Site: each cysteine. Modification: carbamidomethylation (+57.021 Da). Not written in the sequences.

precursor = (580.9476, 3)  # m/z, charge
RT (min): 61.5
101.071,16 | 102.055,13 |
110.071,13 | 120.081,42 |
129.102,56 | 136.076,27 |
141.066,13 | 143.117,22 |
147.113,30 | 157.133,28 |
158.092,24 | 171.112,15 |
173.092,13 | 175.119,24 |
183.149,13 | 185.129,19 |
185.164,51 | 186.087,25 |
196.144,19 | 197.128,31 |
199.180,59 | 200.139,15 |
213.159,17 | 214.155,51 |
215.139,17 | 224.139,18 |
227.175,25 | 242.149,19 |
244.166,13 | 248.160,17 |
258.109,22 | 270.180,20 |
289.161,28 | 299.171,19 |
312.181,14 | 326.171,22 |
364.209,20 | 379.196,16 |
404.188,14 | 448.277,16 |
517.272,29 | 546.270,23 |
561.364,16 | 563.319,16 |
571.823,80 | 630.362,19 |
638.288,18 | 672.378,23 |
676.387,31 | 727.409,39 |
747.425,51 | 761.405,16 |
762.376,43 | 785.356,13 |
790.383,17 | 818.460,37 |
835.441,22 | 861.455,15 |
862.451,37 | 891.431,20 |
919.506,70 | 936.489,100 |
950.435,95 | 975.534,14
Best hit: ASGHVDAFNDPLIDNR
Probability correct: 0.99
PTMs: none
Formula: C74H113N23O26
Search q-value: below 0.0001
From protein: Glycine--tRNA ligase (glyQS, A0A139KUN0)
Position in protein: 78-93
Neutral mass: 1739.821 Da
Stretches of unproven order: A1-A7, N9-D10
Peak assignments:
* 120.08 = imm(F)
* 727.41 = y6
* 517.27 = y4
* 289.16 = y2
* 158.09 = y1-NH3
* 175.12 = y1
* 364.21 = y6 2+
* 630.36 = y5
* 638.29 = b7
* 404.19 = y3
* 110.07 = imm(H)
* 785.36 = b8
* 141.07 = b2-H2O

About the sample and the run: Digestion was done with trypsin. The fragmentation method was HCD, and the measurements were made on Orbitrap Exploris 480.